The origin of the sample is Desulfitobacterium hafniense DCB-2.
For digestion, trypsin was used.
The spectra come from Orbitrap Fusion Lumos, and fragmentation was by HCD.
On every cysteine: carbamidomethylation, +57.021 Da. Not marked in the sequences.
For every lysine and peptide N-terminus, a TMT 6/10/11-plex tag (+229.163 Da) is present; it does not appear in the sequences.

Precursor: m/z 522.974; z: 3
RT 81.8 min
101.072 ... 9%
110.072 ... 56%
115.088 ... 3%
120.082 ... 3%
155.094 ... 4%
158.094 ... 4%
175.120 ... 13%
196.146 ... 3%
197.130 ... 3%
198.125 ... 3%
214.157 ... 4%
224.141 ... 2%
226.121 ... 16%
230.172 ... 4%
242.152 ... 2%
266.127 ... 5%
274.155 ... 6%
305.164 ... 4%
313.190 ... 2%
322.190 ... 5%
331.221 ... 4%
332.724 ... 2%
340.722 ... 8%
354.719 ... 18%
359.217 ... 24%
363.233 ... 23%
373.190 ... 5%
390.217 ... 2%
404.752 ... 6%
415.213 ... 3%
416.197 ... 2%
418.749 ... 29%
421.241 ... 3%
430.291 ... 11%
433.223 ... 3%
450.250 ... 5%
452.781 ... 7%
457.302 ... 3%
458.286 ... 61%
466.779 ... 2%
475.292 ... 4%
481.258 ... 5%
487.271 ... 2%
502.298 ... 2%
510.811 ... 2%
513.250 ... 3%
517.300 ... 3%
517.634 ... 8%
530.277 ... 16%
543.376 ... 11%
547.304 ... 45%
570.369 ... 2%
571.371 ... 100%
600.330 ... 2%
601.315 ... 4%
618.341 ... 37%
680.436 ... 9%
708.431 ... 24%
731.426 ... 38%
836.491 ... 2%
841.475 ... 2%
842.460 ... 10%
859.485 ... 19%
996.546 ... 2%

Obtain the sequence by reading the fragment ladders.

Given a precursor m/z of 522.974 and a charge of 3+, the neutral mass equals 1565.900 Da.

Series: y; read from: C-terminus; start: water plus a proton (19.018):
y1 175.120: +156.102 = R
y2 322.190: +147.070 = F
y3 450.250: +128.060 = Q
y4 547.304: +97.054 = P
y5 618.341: +71.037 = A
y6 731.426: +113.085 = L/I
y7 859.485: +128.059 = Q
y8 996.546: +137.061 = H
Gap from the last y ion to MH+: 570.36 = a gap, left open

b series, N-terminal residue first, counted from a proton (1.007):
b1 359.217: +358.210 = E with the terminal +229.16
b2 458.286: +99.069 = V
b3 571.371: +113.085 = L/I
b4 708.431: +137.060 = H
b5 836.491: +128.060 = Q

EVLHQLAPQFR, calculated mass 1565.888 Da, is the peptide that was matched. The steps do not tell L from I, so the letters chosen there are not shown by the ladders.

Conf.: 99%
Peak annotations: [(175.120, "y1"), (322.190, "y2"), (450.250, "y3"), (547.304, "y4"), (274.155, "y4++"), (618.341, "y5"), (731.426, "y6"), (859.485, "y7"), (996.546, "y8"), (359.217, "b1"), (458.286, "b2"), (571.371, "b3"), (708.431, "b4"), (354.719, "b4++"), (836.491, "b5"), (418.749, "b5++"), (475.292, "b6++"), (510.811, "b7++"), (158.094, "y1-NH3"), (305.164, "y2-NH3"), (433.223, "y3-NH3"), (530.277, "y4-NH3"), (601.315, "y5-NH3"), (842.460, "y7-NH3"), (466.779, "b6-NH3++"), (502.298, "b7-NH3++"), (331.221, "a1"), (430.291, "a2"), (543.376, "a3"), (680.436, "a4"), (517.300, "precursor-NH3+++"), (198.125, "PQ-CO internal"), (214.157, "QL-CO internal"), (226.121, "PQ internal"), (242.152, "QL internal"), (266.127, "HQ internal"), (313.190, "QLA internal"), (373.190, "PQF internal"), (101.072, "immonium Q"), (110.072, "immonium H"), (120.082, "immonium F"), (230.172, "whole tag")]